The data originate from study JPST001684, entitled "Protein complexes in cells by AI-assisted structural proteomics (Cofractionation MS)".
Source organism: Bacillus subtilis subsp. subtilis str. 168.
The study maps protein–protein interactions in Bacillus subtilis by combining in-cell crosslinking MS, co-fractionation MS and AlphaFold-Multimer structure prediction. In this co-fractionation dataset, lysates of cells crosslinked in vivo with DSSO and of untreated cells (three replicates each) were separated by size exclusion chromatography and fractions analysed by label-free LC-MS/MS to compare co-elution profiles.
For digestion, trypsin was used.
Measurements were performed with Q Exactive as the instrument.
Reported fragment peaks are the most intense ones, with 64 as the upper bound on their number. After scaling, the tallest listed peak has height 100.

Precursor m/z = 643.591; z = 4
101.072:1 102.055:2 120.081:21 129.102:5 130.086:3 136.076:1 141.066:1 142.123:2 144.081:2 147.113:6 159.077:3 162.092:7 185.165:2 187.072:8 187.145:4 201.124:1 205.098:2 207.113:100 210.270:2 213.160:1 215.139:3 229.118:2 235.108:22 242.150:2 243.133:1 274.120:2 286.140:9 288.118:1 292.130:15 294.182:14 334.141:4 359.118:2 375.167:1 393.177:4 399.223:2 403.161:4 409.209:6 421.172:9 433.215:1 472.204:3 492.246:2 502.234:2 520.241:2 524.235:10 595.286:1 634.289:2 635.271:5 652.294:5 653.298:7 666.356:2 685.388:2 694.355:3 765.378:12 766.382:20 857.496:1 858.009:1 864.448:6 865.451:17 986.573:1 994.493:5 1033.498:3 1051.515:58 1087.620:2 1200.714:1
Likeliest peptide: LDTHQVIEASAQIIEHTPEAQLK
Probability: 60%
Observed mass: 2570.335 Da
Identified fragments:
101.072 1 Imm-Q
102.055 2 Imm-E
120.081 21 ?
129.102 5 y1-18
130.086 3 y1-17
136.076 1 ?
141.066 1 ?
142.123 2 ?
144.081 2 ?
147.113 6 y1
159.077 3 ?
162.092 7 ?
185.165 2 ?
187.072 8 ?
187.145 4 ?
201.124 1 a2
205.098 2 ?
207.113 100 ?
210.270 2 ?
213.160 1 ?
215.139 3 ?
229.118 2 b2
235.108 22 ?
242.150 2 ?
243.133 1 ?
274.120 2 ?
286.140 9 ?
288.118 1 ?
292.130 15 ?
294.182 14 ?
334.141 4 ?
359.118 2 ?
375.167 1 ?
393.177 4 ?
399.223 2 ?
403.161 4 ?
409.209 6 ?
421.172 9 ?
433.215 1 ?
472.204 3 ?
492.246 2 ?
502.234 2 ?
520.241 2 ?
524.235 10 ?
595.286 1 b5
634.289 2 ?
635.271 5 ?
652.294 5 ?
653.298 7 ?
666.356 2 a6
685.388 2 y6
694.355 3 b6
765.378 12 ?
766.382 20 ?
857.496 1 ?
858.009 1 ?
864.448 6 ?
865.451 17 ?
986.573 1 ?
994.493 5 ?
1033.498 3 ?
1051.515 58 ?
1087.620 2 ?
1200.714 1 ?